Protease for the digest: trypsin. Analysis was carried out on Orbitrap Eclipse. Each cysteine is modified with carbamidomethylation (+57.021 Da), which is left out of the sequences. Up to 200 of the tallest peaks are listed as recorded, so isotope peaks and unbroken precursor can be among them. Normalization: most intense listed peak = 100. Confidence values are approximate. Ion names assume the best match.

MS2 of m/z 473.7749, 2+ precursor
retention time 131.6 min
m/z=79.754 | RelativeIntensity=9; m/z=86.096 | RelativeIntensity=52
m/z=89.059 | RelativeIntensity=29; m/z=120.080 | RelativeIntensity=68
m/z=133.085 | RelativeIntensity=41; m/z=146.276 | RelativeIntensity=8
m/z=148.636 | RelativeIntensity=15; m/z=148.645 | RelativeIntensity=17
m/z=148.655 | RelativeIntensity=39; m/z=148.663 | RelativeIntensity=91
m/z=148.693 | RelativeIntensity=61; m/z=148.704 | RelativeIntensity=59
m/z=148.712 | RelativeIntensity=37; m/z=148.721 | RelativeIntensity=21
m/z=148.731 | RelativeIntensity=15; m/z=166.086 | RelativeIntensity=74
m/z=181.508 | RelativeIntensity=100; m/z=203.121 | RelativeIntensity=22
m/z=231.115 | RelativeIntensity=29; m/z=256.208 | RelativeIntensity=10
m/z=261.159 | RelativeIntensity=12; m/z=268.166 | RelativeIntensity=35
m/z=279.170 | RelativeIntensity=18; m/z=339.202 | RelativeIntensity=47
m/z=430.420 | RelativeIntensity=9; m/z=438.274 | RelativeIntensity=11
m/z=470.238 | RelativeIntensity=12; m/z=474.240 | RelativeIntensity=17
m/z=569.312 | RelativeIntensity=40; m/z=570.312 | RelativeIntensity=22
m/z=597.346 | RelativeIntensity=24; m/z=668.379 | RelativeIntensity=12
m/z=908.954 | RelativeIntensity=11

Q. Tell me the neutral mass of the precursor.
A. 945.535 Da, found by subtracting 1.00728 from the m/z and multiplying the difference by 2.

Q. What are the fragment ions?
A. 166.086 y1 +F | 279.170 y2 +L | 231.115 b2 +MV | 597.346 b6 | 668.379 b7 +A | 261.159 y2-H2O | 203.121 a2 | 268.166 internal PVA | 339.202 internal PVAA | 86.096 Imm-L/I | 120.080 Imm-F

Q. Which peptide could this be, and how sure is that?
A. MVVPVAALF 0.99

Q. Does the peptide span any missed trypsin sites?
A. Count: 0.

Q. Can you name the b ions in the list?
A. b2, b6 and b7.

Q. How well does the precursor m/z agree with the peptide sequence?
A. m/z (calc) = 473.7752; error = -0.5 ppm.